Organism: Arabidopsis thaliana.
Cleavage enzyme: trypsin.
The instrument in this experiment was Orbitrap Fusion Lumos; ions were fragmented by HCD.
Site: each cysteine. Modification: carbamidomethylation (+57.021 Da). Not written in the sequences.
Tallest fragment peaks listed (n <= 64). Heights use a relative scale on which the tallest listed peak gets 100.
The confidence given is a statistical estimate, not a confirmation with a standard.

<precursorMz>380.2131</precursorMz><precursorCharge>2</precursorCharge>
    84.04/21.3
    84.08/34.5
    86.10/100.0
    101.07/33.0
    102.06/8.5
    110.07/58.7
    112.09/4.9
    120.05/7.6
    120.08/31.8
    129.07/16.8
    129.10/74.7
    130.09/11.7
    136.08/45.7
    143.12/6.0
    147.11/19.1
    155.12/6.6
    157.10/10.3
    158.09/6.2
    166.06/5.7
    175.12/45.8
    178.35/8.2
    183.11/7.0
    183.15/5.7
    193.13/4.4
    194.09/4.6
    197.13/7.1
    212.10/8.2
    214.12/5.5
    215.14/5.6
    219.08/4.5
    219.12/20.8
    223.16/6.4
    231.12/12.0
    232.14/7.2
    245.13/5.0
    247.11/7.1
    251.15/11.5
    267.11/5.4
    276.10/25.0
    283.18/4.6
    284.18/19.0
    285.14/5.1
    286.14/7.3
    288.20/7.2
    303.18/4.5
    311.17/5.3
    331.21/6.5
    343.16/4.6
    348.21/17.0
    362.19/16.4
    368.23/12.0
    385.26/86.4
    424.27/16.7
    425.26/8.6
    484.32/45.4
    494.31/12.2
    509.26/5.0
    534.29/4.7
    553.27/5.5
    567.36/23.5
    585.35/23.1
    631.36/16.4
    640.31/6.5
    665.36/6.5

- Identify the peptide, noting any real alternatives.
  GAM[Oxidation]VPIR
Probability: 99%

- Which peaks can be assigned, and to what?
  86.10: immonium L/I; 101.07: a2; 112.09: immonium R-NH3; 129.07: b2; 158.09: y1-NH3; 175.12: y1; 212.10: b3-CH4SO; 276.10: b3; 288.20: y2; 311.17: b4-CH4SO; 348.21: p-CH4SO^2; 368.23: y3-NH3; 385.26: y3; 484.32: y4; 567.36: y5-CH4SO; 631.36: y5

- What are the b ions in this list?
  b2 and b3.

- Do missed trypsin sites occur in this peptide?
  None were missed.

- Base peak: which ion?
  At m/z 86.10: immonium L/I, corresponding to the immonium ion of leucine or isoleucine.